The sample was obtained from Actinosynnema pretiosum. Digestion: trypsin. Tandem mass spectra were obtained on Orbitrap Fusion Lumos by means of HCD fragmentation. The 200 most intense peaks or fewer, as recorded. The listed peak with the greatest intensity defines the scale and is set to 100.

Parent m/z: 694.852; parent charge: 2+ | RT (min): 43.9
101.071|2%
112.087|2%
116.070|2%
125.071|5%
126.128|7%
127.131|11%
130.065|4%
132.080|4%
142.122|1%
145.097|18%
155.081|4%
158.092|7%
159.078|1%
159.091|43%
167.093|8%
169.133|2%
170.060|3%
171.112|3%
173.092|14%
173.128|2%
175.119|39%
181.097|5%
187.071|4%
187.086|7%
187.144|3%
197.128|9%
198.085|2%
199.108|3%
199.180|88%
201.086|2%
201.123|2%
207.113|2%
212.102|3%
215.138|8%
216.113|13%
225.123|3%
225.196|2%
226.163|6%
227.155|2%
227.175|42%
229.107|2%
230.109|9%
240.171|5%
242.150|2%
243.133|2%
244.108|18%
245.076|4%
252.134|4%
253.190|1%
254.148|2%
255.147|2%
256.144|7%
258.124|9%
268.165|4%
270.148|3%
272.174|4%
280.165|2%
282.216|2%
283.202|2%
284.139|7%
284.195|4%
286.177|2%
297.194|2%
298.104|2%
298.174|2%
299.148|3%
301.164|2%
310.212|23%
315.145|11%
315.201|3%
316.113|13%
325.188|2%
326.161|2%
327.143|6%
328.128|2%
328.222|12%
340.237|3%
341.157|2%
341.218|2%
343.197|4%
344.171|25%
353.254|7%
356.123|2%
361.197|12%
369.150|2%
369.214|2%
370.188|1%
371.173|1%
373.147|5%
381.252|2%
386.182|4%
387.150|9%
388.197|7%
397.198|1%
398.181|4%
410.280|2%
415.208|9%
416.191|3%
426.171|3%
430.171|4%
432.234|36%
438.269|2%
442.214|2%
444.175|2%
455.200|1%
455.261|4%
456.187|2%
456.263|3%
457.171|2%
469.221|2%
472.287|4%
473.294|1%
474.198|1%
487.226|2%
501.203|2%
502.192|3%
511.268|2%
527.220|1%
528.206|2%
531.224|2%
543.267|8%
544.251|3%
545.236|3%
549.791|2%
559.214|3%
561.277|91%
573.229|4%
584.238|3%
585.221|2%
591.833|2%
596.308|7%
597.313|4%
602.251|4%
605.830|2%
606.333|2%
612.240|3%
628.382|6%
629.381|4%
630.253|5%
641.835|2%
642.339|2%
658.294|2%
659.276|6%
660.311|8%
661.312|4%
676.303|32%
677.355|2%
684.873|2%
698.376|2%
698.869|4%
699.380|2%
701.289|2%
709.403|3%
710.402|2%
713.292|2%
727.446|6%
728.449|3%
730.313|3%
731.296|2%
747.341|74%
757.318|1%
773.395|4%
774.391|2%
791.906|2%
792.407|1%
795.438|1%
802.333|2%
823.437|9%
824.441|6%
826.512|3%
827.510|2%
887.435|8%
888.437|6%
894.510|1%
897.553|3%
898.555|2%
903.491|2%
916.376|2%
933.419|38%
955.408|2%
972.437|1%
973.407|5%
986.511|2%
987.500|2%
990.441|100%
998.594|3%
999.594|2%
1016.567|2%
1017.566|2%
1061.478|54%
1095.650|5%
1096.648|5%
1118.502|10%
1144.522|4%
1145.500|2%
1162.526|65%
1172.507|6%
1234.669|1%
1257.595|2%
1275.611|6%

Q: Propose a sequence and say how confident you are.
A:
1. LLTAGWADEAWR (prob. 0.99)

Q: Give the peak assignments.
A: R-NH3 immonium at 112.087 | internal TA-CO at 145.097 | internal TA-H2O at 155.081 | y1-NH3 at 158.092 | W immonium at 159.091 | internal TA at 173.092 | y1 at 175.119 | internal AD at 187.071 | internal LT-CO at 187.144 | internal LT-H2O at 197.128 | a2 at 199.180 | internal EA at 201.086 | internal LT at 215.138 | internal GW-CO at 216.113 | b2 at 227.175 | internal GW at 244.108 | internal DE at 245.076 | internal WA at 258.124 | internal LTA-H2O at 268.165 | internal LTA at 286.177 | internal ADE-H2O at 298.104 | b3-H2O at 310.212 | internal AGW at 315.145 | internal ADE at 316.113 | b3 at 328.222 | internal LTAG at 343.197 | y2-NH3 at 344.171 | y2 at 361.197 | internal WAD at 373.147 | b4-H2O at 381.252 | internal AGWA at 386.182 | internal ADEA at 387.150 | y3-NH3 at 415.208 | internal TAGW at 416.191 | internal GWAD at 430.171 | y3 at 432.234 | b5-H2O at 438.269 | internal WADE at 502.192 | y4-H2O at 543.267 | y4-NH3 at 544.251 | y4 at 561.277 | y5-H2O at 658.294 | y5-NH3 at 659.276 | y5 at 676.303 | y6-NH3 at 730.313 | y6 at 747.341 | y7 at 933.419 | y8-H2O at 972.437 | y8-NH3 at 973.407 | y8 at 990.441 | y9 at 1061.478 | y10-H2O at 1144.522 | y10-NH3 at 1145.500 | y10 at 1162.526 | y11-H2O at 1257.595 | y11 at 1275.611

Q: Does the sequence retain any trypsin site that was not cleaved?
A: It has none.

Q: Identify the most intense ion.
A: The peak at m/z 990.441 belongs to y8, i.e. the last 8 residues (GWADEAWR), charge 1+.